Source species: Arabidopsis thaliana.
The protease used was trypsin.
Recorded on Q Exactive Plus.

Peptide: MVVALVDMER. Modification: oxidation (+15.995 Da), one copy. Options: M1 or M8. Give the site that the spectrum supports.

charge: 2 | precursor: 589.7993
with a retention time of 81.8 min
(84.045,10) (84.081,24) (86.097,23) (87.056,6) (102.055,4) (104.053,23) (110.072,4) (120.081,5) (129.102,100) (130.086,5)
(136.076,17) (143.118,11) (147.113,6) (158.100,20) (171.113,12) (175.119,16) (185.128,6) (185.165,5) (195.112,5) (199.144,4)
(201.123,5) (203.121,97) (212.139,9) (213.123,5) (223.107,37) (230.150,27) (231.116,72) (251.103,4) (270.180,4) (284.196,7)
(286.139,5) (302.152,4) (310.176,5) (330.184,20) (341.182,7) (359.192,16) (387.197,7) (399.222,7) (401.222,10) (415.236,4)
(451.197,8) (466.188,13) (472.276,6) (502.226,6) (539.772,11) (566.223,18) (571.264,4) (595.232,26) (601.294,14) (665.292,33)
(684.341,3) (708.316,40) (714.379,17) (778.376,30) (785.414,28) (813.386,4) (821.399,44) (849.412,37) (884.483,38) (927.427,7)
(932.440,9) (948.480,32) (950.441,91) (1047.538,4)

Localized to M8: MVVALVDM(ox)ER. Localization to M8 is in line with b2 at 231.116, y5 at 665.292 and y7 at 849.412; localization to M1 is not.

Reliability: secure
Annotated peaks: 175.119 [y1], 451.197 [y3], 566.223 [y4], 665.292 [y5], 778.376 [y6], 849.412 [y7], 948.480 [y8], 231.116 [b2], 330.184 [b3], 401.222 [b4], 387.197 [y3-CH4SO], 502.226 [y4-CH4SO], 601.294 [y5-CH4SO], 714.379 [y6-CH4SO], 785.414 [y7-CH4SO], 884.483 [y8-CH4SO], 203.121 [a2], 270.180 [internal-VVA], 284.196 [internal-VAL], 399.222 [internal-ALVD], 84.045 [imm. E-H2O], 86.097 [imm. L/I], 102.055 [imm. E], 104.053 [imm. M]